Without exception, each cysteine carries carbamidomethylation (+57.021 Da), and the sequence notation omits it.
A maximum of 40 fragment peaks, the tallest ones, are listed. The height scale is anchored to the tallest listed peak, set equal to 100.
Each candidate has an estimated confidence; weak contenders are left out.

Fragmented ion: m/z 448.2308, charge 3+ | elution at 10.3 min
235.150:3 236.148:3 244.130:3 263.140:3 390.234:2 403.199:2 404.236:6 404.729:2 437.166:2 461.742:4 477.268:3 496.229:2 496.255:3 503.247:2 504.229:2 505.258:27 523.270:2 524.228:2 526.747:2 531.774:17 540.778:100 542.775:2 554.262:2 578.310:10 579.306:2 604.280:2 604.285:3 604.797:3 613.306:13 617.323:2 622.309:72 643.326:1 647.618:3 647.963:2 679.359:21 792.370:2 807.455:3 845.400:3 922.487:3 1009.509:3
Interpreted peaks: {"390.234": "y(4)", "477.268": "y(5) +S", "578.310": "y(6) +T", "679.359": "y(7) +T", "807.455": "y(8) +K", "404.236": "y(8)^2+", "922.487": "y(9) +D", "461.742": "y(9)^2+", "1009.509": "y(10) +S", "505.258": "y(10)^2+", "540.778": "y(11)^2+ +A", "622.309": "y(12)^2+ +Y", "263.140": "b(2) +VY", "496.255": "y(10)-18^2+", "531.774": "y(11)-18^2+", "613.306": "y(12)-18^2+", "403.199": "b(4)-18", "504.229": "b(10)-17^2+", "554.262": "b(11)-18^2+", "244.130": "DK internal", "437.166": "YASD internal"}
First choice: VYASDKTTSATAK
How sure: high
Modifications: none
Calculated monoisotopic mass: 1341.6776 Da
Observed mass: 1341.671 Da
Order not fixed by the main ion series: A10-K13

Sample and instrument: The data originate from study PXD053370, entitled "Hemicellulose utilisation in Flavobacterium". The sample is from Flavobacterium sp. F52. Protein cleavage by trypsin. Which instrument? Orbitrap Fusion.